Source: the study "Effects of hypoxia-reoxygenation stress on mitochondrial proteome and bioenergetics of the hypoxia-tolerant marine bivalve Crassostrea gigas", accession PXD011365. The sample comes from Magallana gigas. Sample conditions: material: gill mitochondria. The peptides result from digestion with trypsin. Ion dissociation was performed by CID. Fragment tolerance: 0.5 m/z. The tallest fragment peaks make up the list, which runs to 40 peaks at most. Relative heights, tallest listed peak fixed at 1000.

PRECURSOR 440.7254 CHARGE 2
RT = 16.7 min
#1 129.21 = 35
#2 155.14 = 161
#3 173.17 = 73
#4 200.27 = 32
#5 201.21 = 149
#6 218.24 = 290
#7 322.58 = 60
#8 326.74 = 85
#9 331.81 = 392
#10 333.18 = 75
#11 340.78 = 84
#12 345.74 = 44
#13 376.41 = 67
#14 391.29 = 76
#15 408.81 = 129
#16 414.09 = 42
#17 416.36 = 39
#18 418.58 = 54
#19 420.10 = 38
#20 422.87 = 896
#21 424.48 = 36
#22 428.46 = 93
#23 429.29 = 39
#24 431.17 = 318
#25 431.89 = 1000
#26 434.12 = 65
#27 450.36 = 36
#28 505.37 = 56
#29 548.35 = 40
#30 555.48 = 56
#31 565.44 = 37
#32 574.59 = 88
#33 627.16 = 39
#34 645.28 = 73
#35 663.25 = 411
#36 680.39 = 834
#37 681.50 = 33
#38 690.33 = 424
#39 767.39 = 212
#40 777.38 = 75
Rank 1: LSSM[Oxidation]LDAK (secure)
Calculated monoisotopic mass: 879.4372 Da | Share of listed intensity explained: 55% | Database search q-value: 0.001 | Precursor neutral mass: 879.436 Da | Residues whose order the peaks leave open: S3-L5, A7-K8
Explained peaks: 129.21 is y1-H2O | 173.17 is a2 | 200.27 is y2-H2O | 201.21 is b2 | 218.24 is y2 | 331.81 is y6-H2O²⁺ | 333.18 is y3 | 340.78 is y6²⁺ | 431.89 is precursor-H2O²⁺ | 548.35 is b5 | 645.28 is b6-H2O | 663.25 is b6 | 680.39 is y6 | 681.50 is y6 M+1 | 767.39 is y7